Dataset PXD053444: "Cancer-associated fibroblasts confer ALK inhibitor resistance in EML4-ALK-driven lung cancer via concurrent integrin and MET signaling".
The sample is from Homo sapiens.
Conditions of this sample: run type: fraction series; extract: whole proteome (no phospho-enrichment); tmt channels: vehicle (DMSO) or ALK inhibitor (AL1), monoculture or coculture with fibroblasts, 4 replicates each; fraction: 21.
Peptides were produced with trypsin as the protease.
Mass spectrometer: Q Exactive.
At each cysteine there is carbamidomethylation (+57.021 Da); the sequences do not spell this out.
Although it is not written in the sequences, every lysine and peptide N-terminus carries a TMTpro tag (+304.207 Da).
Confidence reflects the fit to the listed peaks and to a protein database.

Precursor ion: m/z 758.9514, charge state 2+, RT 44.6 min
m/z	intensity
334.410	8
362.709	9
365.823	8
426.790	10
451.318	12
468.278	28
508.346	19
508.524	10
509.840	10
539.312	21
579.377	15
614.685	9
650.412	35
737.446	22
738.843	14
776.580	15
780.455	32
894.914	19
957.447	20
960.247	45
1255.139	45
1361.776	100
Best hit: YALQSAAGK, 99%
Modifications: only the fixed ones
Formula: C56[13C]14H115N13[15N]4O19
Error: -1.6 ppm
Matched intensity: 36%
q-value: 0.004
Taxon: Homo sapiens
Marked peaks: y1 (451.318), y2 (508.346), y3 (579.377), y4 (650.412), y5 (737.446), b1 (468.278), b2 (539.312), b4 (780.455)